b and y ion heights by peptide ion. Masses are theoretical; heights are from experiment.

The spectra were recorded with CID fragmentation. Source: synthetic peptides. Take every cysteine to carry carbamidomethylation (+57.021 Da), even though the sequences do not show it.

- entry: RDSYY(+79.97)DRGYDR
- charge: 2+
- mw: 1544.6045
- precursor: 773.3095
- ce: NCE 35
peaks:
272.1353,470 <b2>;
290.1459,20 <y2>;
510.2307,50 <y4>;
512.6978,20 <y7^2>;
628.7402,30 <b9^2>;
637.7455,100 <y9^2>;
666.3318,190 <y5>;
686.2537,80 <b10^2>;
695.2590,70 <y10^2>;
765.2604,60 <b5>;
880.2873,390 <b6>;
1036.3884,20 <b7>;
1256.4731,160 <b9>;
1274.4838,999 <y9>;
1371.5001,490 <b10>;
1389.5107,10 <y10>
END

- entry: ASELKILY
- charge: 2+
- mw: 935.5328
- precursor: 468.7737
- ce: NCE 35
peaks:
159.0764,80 <b2>;
182.0812,430 <y1>;
288.1190,50 <b3>;
295.1652,110 <y2>;
378.2367,60 <b7^2>;
389.7391,80 <y6^2>;
401.2031,90 <b4>;
408.2493,30 <y3>;
433.2551,60 <y7^2>;
529.2980,40 <b5>;
536.3442,180 <y4>;
642.3821,150 <b6>;
649.4283,260 <y5>;
755.4662,999 <b7>;
778.4709,320 <y6>;
865.5029,20 <y7>
END

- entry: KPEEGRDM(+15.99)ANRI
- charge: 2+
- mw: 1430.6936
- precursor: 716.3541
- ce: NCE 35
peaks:
226.1550,42 <b2>;
288.2030,21 <y2>;
355.1976,62 <b3>;
473.2831,21 <y4>;
474.7376,62 <y8^2>;
484.2402,229 <b4>;
539.2589,375 <y9^2>;
572.7562,83 <b10^2>;
603.7802,500 <y10^2>;
620.3185,624 <y5>;
650.8068,749 <b11^2>;
652.3066,333 <y11^2>;
697.3628,291 <b6>;
735.3454,146 <y6>;
812.3897,999 <b7>;
948.4680,146 <y8>;
1077.5106,42 <y9>;
1144.5051,42 <b10>
END

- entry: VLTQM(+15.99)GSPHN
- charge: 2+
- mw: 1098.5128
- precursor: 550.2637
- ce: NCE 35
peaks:
213.1598,110 <b2>;
270.1197,50 <y2>;
314.2074,140 <b3>;
367.1725,410 <y3>;
393.6636,40 <y7^2>;
442.2660,90 <b4>;
444.1874,999 <y8^2>;
454.2045,220 <y4>;
484.2369,120 <b9^2>;
500.7295,460 <y9^2>;
511.2259,460 <y5>;
589.3014,110 <b5>;
646.3229,120 <b6>;
658.2614,320 <y6>;
733.3549,160 <b7>;
786.3199,150 <y7>;
887.3676,430 <y8>
END

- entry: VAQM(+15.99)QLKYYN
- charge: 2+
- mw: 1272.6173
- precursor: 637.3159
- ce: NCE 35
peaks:
296.1241,230 <y2>;
299.1714,173 <b3>;
408.2258,58 <b7^2>;
446.2068,115 <b4>;
459.1874,269 <y3>;
488.2339,96 <y7^2>;
489.7575,577 <b8^2>;
552.2631,730 <y8^2>;
571.2892,999 <b9^2>;
574.2654,192 <b5>;
587.2824,577 <y4>;
587.7817,307 <y9^2>;
687.3494,461 <b6>;
700.3665,192 <y5>;
815.4444,596 <b7>;
828.4250,154 <y6>;
975.4604,211 <y7>;
978.5077,941 <b8>;
1103.5190,19 <y8>;
1141.5710,768 <b9>
END

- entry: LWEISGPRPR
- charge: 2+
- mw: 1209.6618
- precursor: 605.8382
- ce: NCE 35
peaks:
175.1190,118 <y1>;
272.1717,764 <y2>;
291.6772,118 <y5^2>;
300.1707,823 <b2>;
335.1932,235 <y6^2>;
428.2728,176 <y3>;
429.2133,646 <b3>;
456.2565,823 <y8^2>;
470.2560,176 <b8^2>;
525.3256,353 <y4>;
542.2973,294 <b4>;
549.2961,999 <y9^2>;
582.3470,999 <y5>;
629.3293,118 <b5>;
669.3791,705 <y6>;
686.3508,118 <b6>;
782.4631,294 <y7>;
783.4036,118 <b7>;
911.5057,588 <y8>;
939.5047,529 <b8>;
1036.5575,294 <b9>
END

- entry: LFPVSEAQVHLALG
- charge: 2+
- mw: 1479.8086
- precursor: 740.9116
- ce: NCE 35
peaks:
261.1598,20 <b2>;
457.2809,10 <b4>;
510.3035,50 <y5>;
609.3719,50 <y6>;
610.8353,999 <y12^2>;
646.8535,300 <b12^2>;
673.3555,20 <b6>;
684.3695,30 <y13^2>;
703.3956,240 <b13^2>;
808.4676,40 <y8>;
872.4512,20 <b8>;
937.5101,20 <y9>;
971.5197,30 <b9>;
1024.5422,80 <y10>;
1108.5786,10 <b10>;
1123.6106,10 <y11>;
1220.6633,100 <y12>;
1221.6626,50 <b11>;
1292.6997,60 <b12>
END

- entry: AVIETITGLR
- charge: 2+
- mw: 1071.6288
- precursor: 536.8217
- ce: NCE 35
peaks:
171.1128,80 <b2>;
175.1190,60 <y1>;
284.1969,110 <b3>;
288.2030,50 <y2>;
345.2245,480 <y3>;
395.2269,20 <y7^2>;
413.2395,190 <b4>;
446.2722,480 <y4>;
451.7689,999 <y8^2>;
501.3031,90 <y9^2>;
514.2871,380 <b5>;
559.3562,240 <y5>;
627.3712,190 <b6>;
660.4039,440 <y6>;
728.4189,260 <b7>;
785.4404,40 <b8>;
789.4465,470 <y7>;
898.5244,80 <b9>;
902.5306,430 <y8>
END

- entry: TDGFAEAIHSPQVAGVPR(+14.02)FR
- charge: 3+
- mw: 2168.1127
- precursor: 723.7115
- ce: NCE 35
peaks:
217.0819,16 <b2>;
274.1034,62 <b3>;
295.1821,16 <y4^2>;
373.2270,31 <y6^2>;
408.7456,31 <y7^2>;
421.1718,47 <b4>;
458.2798,31 <y8^2>;
492.2089,47 <b5>;
515.2354,16 <b10^2>;
522.3091,31 <y9^2>;
563.7618,31 <b11^2>;
570.8354,375 <y10^2>;
589.3569,109 <y4>;
614.3515,843 <y11^2>;
621.2515,47 <b6>;
682.8809,999 <y12^2>;
688.4253,47 <y5>;
692.2886,156 <b7>;
712.8439,31 <b14^2>;
739.4230,702 <y13^2>;
741.3546,16 <b15^2>;
745.4468,31 <y6>;
774.9415,843 <y14^2>;
805.3727,94 <b8>;
816.4839,16 <y7>;
839.4628,671 <y15^2>;
874.9814,718 <y16^2>;
915.5523,16 <y8>;
924.4736,31 <b18^2>;
942.4316,156 <b9>;
948.5156,62 <y17^2>;
977.0263,219 <y18^2>;
1029.4636,78 <b10>
END

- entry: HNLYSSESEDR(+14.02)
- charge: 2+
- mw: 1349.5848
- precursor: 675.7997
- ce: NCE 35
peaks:
252.1091,460 <b2>;
304.1616,190 <y2>;
365.1932,190 <b3>;
412.1750,10 <y7^2>;
416.1852,20 <b7^2>;
433.2041,40 <y3>;
493.7067,40 <y8^2>;
520.2361,210 <y4>;
524.2225,10 <b9^2>;
528.2565,200 <b4>;
607.2702,30 <y10^2>;
615.2885,130 <b5>;
649.2787,270 <y5>;
702.3206,50 <b6>;
736.3108,240 <y6>;
823.3428,659 <y7>;
831.3632,110 <b7>;
918.3952,20 <b8>;
986.4061,999 <y8>;
1047.4377,130 <b9>;
1099.4902,979 <y9>;
1162.4647,170 <b10>;
1213.5331,599 <y10>
END